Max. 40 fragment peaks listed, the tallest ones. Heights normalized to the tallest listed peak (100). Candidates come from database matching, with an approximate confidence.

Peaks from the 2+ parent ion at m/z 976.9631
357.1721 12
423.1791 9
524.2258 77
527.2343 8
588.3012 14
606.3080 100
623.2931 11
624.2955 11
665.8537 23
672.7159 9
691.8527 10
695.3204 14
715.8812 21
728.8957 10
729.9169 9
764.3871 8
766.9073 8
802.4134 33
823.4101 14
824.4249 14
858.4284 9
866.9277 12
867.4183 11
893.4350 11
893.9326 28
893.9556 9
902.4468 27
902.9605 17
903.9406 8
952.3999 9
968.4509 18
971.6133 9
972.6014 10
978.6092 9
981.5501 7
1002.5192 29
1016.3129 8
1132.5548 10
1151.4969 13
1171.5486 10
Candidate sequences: {"KQDSFPVSLEQAVTDSAM": 0.90}
PTMs: none
Elemental formula: C83H133N21O31S
Monoisotopic mass: 1951.9197 Da
Share of listed intensity explained: 66%
Bond coverage: 8 of 17
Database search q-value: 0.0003
Protein: Microtubule-associated protein 2 (MAP2, P11137)
Protein positions: 495-512
Termini: one end was not made by the enzyme
Order not shown by the fragments: K1-F5, P6-V7, S8-L9, E10-A12, T14-D15
Ion assignments:
524.2258 y5
588.3012 b5-H2O
606.3080 b5
623.2931 y6
665.8537 b12(2+)
802.4134 b7
823.4101 b15(2+)
858.4284 b16-NH3(2+)
866.9277 b16(2+)
867.4183 b16(2+) 13C
893.4350 b17-H2O(2+)
893.9326 b17-NH3(2+)
902.4468 b17(2+)
902.9605 b17(2+) 13C
968.4509 p-NH3(2+)
1002.5192 b9
1151.4969 y11

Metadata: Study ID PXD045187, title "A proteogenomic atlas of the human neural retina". The origin of the sample is Homo sapiens. Conditions of this sample: material: neural retina; clinical group: healthy (no visual impairment). The protease here was chymotrypsin. These spectra were measured on timsTOF Pro 2.